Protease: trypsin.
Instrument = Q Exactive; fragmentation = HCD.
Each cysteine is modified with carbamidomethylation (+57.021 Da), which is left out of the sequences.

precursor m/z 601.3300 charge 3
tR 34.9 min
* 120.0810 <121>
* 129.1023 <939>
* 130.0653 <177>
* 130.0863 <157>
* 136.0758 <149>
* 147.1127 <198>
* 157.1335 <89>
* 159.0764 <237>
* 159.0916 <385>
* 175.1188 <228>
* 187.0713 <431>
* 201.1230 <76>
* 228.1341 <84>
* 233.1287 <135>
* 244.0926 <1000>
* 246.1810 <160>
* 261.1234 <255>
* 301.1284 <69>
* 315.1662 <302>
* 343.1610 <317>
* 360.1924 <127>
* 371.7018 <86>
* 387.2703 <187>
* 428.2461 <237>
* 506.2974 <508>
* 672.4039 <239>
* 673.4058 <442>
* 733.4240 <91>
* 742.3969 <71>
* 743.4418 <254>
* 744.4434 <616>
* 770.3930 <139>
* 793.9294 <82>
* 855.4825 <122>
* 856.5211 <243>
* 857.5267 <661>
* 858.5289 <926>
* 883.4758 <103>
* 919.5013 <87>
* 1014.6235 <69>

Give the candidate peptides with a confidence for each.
{"SKDRPWIWNIPYVK": "firm"}

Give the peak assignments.
y1 = 147.1127; y2 = 246.1810; y4 = 506.2974; y6 = 733.4240; y7 = 919.5013; y12²⁺ = 793.9294; b6 = 770.3930; b7 = 883.4758; y1-H2O = 129.1023; y1-NH3 = 130.0863; a6 = 742.3969; a7 = 855.4825; immonium Y = 136.0758; immonium W = 159.0916

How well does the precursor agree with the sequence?
From the calculated m/z, 601.3298, an error of +0.4 ppm follows.

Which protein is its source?
Tyrosyl-DNA phosphodiesterase 1 (TDP1, Q9NUW8), residues 583 to 596.

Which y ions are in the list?
y1, y2, y4, y6, y7 and y12.